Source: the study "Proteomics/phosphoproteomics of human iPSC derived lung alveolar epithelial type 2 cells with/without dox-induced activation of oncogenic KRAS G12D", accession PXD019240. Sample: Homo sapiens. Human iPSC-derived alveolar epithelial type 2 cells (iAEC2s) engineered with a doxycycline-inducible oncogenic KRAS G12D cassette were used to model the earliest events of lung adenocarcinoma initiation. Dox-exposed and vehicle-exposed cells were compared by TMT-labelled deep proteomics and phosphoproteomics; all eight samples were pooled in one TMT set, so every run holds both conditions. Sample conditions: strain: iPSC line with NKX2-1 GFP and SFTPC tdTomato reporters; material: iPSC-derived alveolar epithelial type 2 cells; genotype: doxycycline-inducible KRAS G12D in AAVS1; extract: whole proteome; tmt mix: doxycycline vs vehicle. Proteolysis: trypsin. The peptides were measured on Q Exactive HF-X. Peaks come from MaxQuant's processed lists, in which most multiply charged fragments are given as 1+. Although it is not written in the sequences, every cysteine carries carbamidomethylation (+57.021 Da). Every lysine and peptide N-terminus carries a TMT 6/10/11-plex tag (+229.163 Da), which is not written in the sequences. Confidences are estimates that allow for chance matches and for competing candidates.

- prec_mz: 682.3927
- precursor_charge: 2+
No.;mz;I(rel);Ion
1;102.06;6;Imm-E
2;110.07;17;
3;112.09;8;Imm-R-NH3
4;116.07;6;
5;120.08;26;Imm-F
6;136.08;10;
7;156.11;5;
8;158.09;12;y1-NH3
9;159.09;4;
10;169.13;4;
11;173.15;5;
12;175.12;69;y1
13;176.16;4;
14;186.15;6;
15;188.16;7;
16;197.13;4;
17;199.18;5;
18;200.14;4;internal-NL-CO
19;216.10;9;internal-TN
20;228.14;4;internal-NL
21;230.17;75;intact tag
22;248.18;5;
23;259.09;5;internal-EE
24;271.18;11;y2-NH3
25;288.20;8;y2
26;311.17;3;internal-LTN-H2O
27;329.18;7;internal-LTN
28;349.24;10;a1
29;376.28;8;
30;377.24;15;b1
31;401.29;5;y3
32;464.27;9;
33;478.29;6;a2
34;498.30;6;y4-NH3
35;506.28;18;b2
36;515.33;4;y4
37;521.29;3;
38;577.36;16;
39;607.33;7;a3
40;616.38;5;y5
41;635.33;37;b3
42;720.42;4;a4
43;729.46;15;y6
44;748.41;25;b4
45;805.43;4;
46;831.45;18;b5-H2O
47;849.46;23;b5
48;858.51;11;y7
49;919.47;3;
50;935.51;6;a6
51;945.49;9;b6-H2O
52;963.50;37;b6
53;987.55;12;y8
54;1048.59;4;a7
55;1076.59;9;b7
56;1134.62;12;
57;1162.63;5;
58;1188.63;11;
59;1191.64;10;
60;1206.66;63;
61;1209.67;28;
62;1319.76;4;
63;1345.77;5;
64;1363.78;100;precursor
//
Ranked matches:
1. FEELTNLIR (0.99)
Calculated mass: 1362.7710 Da; Mass error: -0.1 ppm; Share of listed intensity explained: 71%; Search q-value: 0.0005; Measured neutral mass: 1362.771 Da; Order not fixed by the main ion series: none